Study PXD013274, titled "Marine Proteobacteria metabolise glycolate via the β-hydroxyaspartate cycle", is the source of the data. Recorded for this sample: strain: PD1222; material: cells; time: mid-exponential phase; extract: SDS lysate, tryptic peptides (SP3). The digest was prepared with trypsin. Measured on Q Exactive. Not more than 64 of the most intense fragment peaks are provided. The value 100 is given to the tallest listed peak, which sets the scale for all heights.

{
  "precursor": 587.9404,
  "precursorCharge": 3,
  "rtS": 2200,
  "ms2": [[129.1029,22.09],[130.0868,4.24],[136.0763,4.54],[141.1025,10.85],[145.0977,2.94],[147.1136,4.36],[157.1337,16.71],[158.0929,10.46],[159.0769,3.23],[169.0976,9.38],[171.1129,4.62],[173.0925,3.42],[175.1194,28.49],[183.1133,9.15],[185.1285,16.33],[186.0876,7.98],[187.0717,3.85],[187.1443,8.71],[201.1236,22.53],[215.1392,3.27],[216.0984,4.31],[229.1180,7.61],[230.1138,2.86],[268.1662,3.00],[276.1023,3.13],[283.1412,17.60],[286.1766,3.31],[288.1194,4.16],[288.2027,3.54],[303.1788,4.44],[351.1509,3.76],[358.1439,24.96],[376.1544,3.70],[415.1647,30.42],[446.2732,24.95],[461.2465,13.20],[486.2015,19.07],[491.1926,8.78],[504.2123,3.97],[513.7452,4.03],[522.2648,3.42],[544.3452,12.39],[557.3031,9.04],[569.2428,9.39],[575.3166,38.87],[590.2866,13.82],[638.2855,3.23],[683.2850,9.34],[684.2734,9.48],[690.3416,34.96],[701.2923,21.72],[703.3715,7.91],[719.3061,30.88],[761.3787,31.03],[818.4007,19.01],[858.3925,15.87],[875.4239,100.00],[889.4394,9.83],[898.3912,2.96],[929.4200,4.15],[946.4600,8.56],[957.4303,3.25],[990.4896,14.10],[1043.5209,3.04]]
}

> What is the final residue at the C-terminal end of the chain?
R (arginine).

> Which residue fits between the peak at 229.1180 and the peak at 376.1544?
Measured gap 147.0364 versus residue mass 147.0354: a match to methionine (M) with oxidation.

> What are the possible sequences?
EVM[Oxidation]GATNPANADEGTIR - confident

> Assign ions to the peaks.
* 141.10 = internal PA-CO
* 145.10 = internal AT-CO
* 158.09 = y1-NH3+
* 159.08 = internal GT
* 169.10 = internal PA
* 173.09 = internal AT
* 175.12 = y1+
* 186.09 = internal AN
* 187.07 = internal AD
* 187.14 = internal TI-CO
* 201.12 = a2+
* 215.14 = internal TI
* 216.10 = internal TN
* 229.12 = b2+
* 230.11 = internal GAT
* 276.10 = internal M[Oxidation]GA
* 283.14 = internal NPA
* 288.12 = internal EGT
* 288.20 = y2+
* 358.14 = b3-H2O+
* 376.15 = b3+
* 415.16 = b4-H2O+
* 446.27 = y4+
* 486.20 = b5-H2O+
* 504.21 = b5+
* 513.75 = y10-NH3++
* 522.26 = y10++
* 557.30 = y5-H2O+
* 575.32 = y5+
* 690.34 = y6+
* 701.29 = b7-H2O+
* 719.31 = b7+
* 761.38 = y7+
* 858.39 = y8-NH3+
* 875.42 = y8+
* 946.46 = y9+
* 1043.52 = y10+
Another precursor seems to contribute: ALTADLESGAAR, 2+, precursor 587.81. Ions: b2+ 185.13, b3+ 286.18, y5+ 461.25, y6+ 590.29, y7+ 703.37, y8+ 818.40, y9+ 889.44, y10+ 990.49